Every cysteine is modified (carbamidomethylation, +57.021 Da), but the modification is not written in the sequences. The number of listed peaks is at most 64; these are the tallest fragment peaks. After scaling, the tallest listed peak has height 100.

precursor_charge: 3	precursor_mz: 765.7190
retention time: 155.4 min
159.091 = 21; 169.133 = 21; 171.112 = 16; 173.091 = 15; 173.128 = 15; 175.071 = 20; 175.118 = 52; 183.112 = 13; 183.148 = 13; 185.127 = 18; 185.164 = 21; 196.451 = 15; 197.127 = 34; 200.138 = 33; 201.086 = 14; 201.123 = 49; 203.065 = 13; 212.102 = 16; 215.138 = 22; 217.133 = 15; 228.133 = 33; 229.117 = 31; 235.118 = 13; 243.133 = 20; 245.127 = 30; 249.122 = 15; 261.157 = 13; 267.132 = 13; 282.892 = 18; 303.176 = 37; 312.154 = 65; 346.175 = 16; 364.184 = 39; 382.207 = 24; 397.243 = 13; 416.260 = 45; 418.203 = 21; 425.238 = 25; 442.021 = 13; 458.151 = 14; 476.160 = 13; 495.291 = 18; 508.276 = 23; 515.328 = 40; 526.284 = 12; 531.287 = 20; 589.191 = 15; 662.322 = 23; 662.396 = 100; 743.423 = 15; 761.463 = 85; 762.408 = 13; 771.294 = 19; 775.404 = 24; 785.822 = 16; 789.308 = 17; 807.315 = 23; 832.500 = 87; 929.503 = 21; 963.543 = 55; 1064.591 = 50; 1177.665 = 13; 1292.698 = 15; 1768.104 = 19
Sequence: DSDGTMSLPVDITMAVFVIGAR (high)
Modifications: none
Formula: C99H163N25O33S2
Error: +2.8 ppm
Explained intensity: 60%
Bonds covered: 14 of 21
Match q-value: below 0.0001
Protein: Aminopeptidase (ERAP1, A0A671WWW6)
Protein positions: 751-772
Taxon: Sparus aurata
Observed mass: 2294.135 Da
Interpreted peaks:
159.091 = 21 "unknown"; 169.133 = 21 "int(PV-CO)"; 171.112 = 16 "int(AV)"; 173.091 = 15 "unknown"; 173.128 = 15 "int(SL-CO)"; 175.071 = 20 "a2+"; 175.118 = 52 "y1+"; 183.112 = 13 "int(SL-H2O)"; 183.148 = 13 "unknown"; 185.127 = 18 "unknown"; 185.164 = 21 "unknown"; 196.451 = 15 "unknown"; 197.127 = 34 "int(PV)"; 200.138 = 33 "unknown"; 201.086 = 14 "unknown"; 201.123 = 49 "int(SL)"; 203.065 = 13 "b2+"; 212.102 = 16 "unknown"; 215.138 = 22 "int(IT)"; 217.133 = 15 "unknown"; 228.133 = 33 "unknown"; 229.117 = 31 "int(DI)"; 235.118 = 13 "unknown"; 243.133 = 20 "unknown"; 245.127 = 30 "unknown"; 249.122 = 15 "unknown"; 261.157 = 13 "unknown"; 267.132 = 13 "unknown"; 282.892 = 18 "unknown"; 303.176 = 37 "y3+"; 312.154 = 65 "int(PVD)"; 346.175 = 16 "unknown"; 364.184 = 39 "unknown"; 382.207 = 24 "unknown"; 397.243 = 13 "int(SLPV)"; 416.260 = 45 "y4+"; 418.203 = 21 "unknown"; 425.238 = 25 "int(LPVD)"; 442.021 = 13 "unknown"; 458.151 = 14 "b5-H2O+"; 476.160 = 13 "b5+"; 495.291 = 18 "unknown"; 508.276 = 23 "unknown"; 515.328 = 40 "y5+"; 526.284 = 12 "int(PVDIT)"; 531.287 = 20 "unknown"; 589.191 = 15 "b6-H2O+"; 662.322 = 23 "unknown"; 662.396 = 100 "y6+"; 743.423 = 15 "unknown"; 761.463 = 85 "y7+"; 762.408 = 13 "unknown"; 771.294 = 19 "unknown"; 775.404 = 24 "unknown"; 785.822 = 16 "unknown"; 789.308 = 17 "b8-H2O+"; 807.315 = 23 "b8+"; 832.500 = 87 "y8+"; 929.503 = 21 "unknown"; 963.543 = 55 "y9+"; 1064.591 = 50 "y10+"; 1177.665 = 13 "y11+"; 1292.698 = 15 "y12+"; 1768.104 = 19 "unknown"

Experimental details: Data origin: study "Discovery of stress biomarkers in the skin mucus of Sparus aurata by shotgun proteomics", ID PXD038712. The specimen is from Sparus aurata. Sample conditions: material: skin mucus; treatment: hypoxia. Protein digestion was performed with trypsin. Instrument: Q Exactive.